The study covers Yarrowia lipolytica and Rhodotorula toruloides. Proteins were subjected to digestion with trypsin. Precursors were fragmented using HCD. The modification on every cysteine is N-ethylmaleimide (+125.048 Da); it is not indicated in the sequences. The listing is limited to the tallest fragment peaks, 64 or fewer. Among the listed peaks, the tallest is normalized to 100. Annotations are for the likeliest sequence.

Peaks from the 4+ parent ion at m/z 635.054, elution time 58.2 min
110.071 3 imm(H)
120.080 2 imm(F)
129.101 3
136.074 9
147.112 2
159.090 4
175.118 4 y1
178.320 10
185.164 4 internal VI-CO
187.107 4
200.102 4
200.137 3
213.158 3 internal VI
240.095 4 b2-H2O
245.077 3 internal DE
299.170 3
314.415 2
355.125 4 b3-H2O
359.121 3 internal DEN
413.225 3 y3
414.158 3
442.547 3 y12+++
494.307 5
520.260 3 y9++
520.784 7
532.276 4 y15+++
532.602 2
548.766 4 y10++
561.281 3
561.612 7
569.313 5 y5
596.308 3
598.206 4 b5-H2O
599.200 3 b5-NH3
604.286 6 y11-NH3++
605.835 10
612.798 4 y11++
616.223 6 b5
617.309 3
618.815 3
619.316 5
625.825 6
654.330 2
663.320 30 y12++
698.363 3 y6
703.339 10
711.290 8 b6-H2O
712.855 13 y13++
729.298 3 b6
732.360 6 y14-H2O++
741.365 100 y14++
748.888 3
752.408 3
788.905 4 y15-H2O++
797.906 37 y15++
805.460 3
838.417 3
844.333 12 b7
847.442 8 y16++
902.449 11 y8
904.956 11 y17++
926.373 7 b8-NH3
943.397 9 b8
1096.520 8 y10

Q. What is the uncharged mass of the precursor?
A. The neutral mass is 2536.187 Da, from (m/z − 1.00728) × 4.

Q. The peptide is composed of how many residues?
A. 23 amino acid residues.

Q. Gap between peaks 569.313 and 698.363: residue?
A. The interval measures 129.050 and matches glutamate (E), residue mass 129.043.

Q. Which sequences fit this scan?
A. EQDENIDVIGVTQGHGFEGVTHR (confidence 99%)

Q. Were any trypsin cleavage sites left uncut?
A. Zero missed sites.

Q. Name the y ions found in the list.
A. y1, y3, y5, y6, y8, y9, y10, y11, y12, y13, y14, y15, y16 and y17.